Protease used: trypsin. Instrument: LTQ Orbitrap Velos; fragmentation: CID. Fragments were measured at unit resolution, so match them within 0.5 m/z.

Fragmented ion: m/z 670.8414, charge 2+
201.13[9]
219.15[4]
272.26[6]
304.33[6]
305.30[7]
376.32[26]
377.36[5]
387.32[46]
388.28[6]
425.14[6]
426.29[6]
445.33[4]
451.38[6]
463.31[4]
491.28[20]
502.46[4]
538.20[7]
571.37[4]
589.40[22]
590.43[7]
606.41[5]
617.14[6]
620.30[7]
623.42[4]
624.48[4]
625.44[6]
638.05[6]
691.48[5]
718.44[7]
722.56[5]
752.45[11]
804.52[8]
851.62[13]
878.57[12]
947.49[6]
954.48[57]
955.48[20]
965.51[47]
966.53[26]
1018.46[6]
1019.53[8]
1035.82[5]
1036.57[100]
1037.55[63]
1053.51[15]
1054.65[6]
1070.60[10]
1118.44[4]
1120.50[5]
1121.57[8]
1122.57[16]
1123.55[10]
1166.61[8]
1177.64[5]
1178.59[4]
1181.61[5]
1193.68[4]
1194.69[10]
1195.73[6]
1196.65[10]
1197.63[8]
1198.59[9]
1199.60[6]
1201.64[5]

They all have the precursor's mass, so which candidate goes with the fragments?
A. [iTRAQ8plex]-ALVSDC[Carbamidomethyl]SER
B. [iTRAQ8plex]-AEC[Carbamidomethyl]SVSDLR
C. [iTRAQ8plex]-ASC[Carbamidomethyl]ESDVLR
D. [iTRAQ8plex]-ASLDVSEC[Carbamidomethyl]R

Candidate C. Matched b and y ions by option: 7 for A, 7 for B, 13 for C and 6 for D.

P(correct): 0.99
Interpreted peaks:
376.32	b1
377.36	b1 isotope
387.32	y3
388.28	y3 isotope
445.33	b2-H2O
463.31	b2
502.46	y4
571.37	y5-H2O
589.40	y5
590.43	y5 isotope
623.42	b3
718.44	y6
752.45	b4
878.57	y7
947.49	y8-H2O
954.48	b6
955.48	b6 isotope
965.51	y8
966.53	y8 isotope
1053.51	b7
1054.65	b7 isotope
1166.61	b8